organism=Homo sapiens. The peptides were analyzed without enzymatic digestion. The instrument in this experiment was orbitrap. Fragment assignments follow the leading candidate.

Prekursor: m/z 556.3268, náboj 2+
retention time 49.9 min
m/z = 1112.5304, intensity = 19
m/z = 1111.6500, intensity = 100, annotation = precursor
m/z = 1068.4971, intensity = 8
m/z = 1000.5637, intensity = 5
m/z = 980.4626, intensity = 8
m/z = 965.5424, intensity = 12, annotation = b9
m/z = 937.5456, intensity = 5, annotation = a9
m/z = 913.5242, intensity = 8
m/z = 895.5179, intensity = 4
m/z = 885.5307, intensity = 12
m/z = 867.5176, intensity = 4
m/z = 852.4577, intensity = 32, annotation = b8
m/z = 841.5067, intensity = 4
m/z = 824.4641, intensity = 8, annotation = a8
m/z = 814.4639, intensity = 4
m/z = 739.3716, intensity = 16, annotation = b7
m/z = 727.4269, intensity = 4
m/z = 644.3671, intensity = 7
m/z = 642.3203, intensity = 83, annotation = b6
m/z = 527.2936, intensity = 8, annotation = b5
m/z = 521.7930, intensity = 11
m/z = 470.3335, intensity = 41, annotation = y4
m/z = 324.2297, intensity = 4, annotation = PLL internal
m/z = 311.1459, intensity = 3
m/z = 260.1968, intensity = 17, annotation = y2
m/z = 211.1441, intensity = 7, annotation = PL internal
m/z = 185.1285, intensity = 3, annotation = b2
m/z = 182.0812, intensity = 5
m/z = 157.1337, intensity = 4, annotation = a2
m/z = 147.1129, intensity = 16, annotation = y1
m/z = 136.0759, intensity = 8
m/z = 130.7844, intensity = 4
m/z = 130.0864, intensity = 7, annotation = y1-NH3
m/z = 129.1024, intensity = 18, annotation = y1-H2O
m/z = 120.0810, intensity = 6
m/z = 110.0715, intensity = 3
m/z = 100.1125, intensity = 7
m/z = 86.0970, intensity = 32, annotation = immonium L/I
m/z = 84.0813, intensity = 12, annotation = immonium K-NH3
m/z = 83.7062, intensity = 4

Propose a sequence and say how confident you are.
ALRADDPLLK
Reliability: confident, 99%

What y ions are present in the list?
y1, y2 and y4.

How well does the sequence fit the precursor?
The theoretical m/z is 556.3271, which gives an error of -0.6 ppm.

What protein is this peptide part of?
m7GpppX diphosphatase (DCPS, Q96C86), residues 320 to 329.

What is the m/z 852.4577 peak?
That's b8 at m/z 852.4577, in other words the first 8 residues (ALRADDPL), charge 1+.